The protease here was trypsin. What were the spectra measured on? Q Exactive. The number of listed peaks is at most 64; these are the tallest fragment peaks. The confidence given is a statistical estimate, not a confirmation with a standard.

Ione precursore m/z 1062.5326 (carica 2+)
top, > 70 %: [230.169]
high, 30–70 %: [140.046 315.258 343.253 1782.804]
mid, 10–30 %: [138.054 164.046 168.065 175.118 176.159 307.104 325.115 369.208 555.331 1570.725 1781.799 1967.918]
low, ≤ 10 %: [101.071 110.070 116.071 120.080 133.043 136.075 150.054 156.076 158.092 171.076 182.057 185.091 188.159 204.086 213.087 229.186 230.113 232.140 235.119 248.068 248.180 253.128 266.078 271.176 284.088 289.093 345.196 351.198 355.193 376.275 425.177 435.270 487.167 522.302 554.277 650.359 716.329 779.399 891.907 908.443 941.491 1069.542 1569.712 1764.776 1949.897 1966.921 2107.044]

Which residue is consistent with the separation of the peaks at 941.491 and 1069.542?
Measured gap 128.051 versus residue mass 128.059: a match to glutamine (Q).

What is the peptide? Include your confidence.
1. [+229.1629]-LPDSNGQQFEEQSFIR | 99%

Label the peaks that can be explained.
101.071 [Imm-Q] | 120.080 [Imm-F] | 158.092 [y1-NH3] | 175.118 [y1] | 230.169 [whole tag] | 271.176 [y2-NH3] | 315.258 [a1] | 343.253 [b1] | 435.270 [y3] | 522.302 [y4] | 555.331 [b3] | 650.359 [y5] | 779.399 [y6] | 908.443 [y7] | 941.491 [b7] | 1069.542 [b8] | 1569.712 [y13] | 1764.776 [y15-NH3] | 1781.799 [y15]

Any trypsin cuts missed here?
No site was missed.

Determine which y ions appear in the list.
y1, y3, y4, y5, y6, y7, y13 and y15.

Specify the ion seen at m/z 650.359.
The annotation at m/z 650.359 is y5, which stands for the last 5 residues (QSFIR), charge 1+.

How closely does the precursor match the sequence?
Against the calculated m/z of 1062.5316, the error is +0.9 ppm.